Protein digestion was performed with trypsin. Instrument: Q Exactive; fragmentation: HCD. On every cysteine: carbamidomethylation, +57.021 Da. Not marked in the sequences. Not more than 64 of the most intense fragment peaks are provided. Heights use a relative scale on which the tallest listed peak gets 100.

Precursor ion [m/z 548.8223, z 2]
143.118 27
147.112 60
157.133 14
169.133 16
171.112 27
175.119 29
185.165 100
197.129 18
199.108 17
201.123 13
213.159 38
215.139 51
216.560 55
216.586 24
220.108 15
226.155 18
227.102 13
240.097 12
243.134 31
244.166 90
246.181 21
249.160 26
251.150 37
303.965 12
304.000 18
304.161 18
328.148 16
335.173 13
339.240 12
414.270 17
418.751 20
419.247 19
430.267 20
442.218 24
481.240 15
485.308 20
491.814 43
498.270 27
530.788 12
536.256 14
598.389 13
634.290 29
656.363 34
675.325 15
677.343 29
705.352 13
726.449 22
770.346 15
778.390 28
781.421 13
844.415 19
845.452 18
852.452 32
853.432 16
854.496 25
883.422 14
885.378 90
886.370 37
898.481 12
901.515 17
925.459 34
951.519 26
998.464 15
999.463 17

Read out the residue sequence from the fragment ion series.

The precursor at m/z 548.8223 with charge 2+ has a neutral mass of 1095.630 Da.

y ladder, starting at 19.018 for water plus a proton, read from the C-terminus:
y1 147.112: +128.094 = K
y2 244.166: +97.054 = P
y4 414.270: +170.104 = tentatively A + V, or G + L/I, order unknown
y5 485.308: +71.038 = A
y6 598.389: +113.081 = L/I
y7 726.449: +128.060 = Q
y8 854.496: +128.047 = Q
The gap from the last y ion to the whole peptide (MH+) is 242.14, which corresponds to tentatively E + L/I, or K + N, order unknown

That gives <gap 242.14>QQLA<gap 170.104>PK; these steps do not settle the rest. I and L are not distinguished.

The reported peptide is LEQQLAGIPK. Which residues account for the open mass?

242.14 = LE (calculated 242.127)
170.104 = GI (calculated 170.106)
Calculated mass 1095.629 Da; observed 1095.630 Da.

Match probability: 0.99
Fragment ions: 147.112: y1; 244.166: y2; 414.270: y4; 485.308: y5; 598.389: y6; 726.449: y7; 854.496: y8; 243.134: b2; 226.155: y2-H2O; 339.240: y3-H2O; 419.247: y8-NH3²⁺; 481.240: b4-H2O; 215.139: a2
Further peaks fit a co-eluting peptide: VLDSFSNGMK (2+, m/z 549.27): 213.159: b2; 335.173: y3; 770.346: y7; 885.378: y8; 998.464: y9